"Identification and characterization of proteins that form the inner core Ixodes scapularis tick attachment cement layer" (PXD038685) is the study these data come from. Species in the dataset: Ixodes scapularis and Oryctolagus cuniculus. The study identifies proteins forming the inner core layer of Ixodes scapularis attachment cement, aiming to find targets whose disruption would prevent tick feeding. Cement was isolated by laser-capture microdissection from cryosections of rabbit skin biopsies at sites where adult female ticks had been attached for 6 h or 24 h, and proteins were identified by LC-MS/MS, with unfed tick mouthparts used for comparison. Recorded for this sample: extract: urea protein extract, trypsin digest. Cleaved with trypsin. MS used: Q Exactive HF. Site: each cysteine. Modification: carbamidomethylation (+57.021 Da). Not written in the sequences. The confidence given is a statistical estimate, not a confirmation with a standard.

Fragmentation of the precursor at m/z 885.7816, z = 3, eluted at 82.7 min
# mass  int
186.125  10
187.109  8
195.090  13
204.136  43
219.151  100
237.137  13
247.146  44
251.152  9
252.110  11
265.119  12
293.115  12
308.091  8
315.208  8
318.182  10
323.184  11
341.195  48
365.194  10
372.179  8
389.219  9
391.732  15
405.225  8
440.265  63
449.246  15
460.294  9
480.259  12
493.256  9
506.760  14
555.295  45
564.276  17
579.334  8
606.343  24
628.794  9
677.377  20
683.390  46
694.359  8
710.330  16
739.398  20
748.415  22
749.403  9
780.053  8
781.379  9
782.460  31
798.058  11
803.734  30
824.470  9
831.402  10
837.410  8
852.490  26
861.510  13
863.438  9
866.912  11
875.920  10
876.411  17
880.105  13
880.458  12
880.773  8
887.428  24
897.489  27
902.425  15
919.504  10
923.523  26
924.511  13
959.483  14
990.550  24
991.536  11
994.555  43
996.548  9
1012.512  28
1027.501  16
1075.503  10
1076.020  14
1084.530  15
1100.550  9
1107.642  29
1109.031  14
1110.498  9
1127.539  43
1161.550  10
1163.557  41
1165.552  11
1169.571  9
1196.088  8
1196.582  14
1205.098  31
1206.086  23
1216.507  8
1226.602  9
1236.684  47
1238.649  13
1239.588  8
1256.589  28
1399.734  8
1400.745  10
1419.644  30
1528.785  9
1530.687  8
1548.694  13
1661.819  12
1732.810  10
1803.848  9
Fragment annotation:
y2-H2O	186.125
y2-NH3	187.109
int. HG	195.090
y2	204.136
a2	219.151
int. VH	237.137
b2	247.146
int. HL	251.152
int. NH	252.110
int. EY-CO	265.119
int. EY	293.115
b3	318.182
y3-H2O	323.184
y3	341.195
int. LNH	365.194
y7^2+	391.732
y4	440.265
y8^2+	449.246
int. KDVH	480.259
y9^2+	506.760
y5	555.295
y10^2+	564.276
y11^2+	628.794
y6	683.390
y12^2+	710.330
b7	739.398
y21^3+	780.053
y7	782.460
y22^3+	803.734
y14^2+	831.402
b8	852.490
y15^2+	866.912
p-NH3^3+	880.105
y8-NH3	880.458
y8	897.489
y16^2+	902.425
b9	923.523
b10	994.555
y9	1012.512
y18^2+	1027.501
y19-H2O^2+	1075.503
y19-NH3^2+	1076.020
y19^2+	1084.530
b11	1107.642
y10-NH3	1110.498
y10	1127.539
y21^2+	1169.571
y22-H2O^2+	1196.088
y22-NH3^2+	1196.582
y22^2+	1205.098
b22^2+	1226.602
b12	1236.684
y11	1256.589
b13	1399.734
b13 isotope	1400.745
y12	1419.644
b14	1528.785
y13-H2O	1530.687
y13	1548.694
y15	1732.810
y16	1803.848
Ranking:
#1 FVAGLNHLAALEYEDDDVKDVHGK, probability 0.99
Formula: C118H179N31O39; Calculated monoisotopic mass: 2654.2976 Da; Bonds covered: 20 of 23; Taxon: Ixodes scapularis; Order not fixed by the main ion series: F1-V2, G4-L5, G23-K24